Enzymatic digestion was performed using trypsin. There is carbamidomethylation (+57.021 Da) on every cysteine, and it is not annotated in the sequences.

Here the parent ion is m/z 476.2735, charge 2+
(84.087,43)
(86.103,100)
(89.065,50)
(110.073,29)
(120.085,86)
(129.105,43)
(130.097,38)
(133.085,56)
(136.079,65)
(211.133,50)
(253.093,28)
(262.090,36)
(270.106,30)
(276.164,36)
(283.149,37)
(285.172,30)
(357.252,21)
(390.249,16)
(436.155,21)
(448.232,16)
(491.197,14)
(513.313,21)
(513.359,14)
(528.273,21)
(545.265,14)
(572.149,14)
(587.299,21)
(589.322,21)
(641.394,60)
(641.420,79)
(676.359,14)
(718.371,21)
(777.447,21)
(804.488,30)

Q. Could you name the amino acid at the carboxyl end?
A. The residue is lysine (K).

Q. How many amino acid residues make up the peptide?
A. Length: 8 residues.

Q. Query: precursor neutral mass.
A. In daltons, 950.532, from (m/z − 1.00728) × 2.

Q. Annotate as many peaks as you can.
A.
357.252,y3
513.359,y4
641.420,y6
804.488,y7
283.149,a2

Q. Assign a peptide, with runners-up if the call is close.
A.
- FYGARPLK 95%

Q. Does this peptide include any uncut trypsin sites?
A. The peptide contains none.

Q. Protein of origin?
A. Chaperone protein ClpB (clpB, P71404, Helicobacter pylori), residues 809 to 816.

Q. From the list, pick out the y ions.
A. y3, y4, y6 and y7.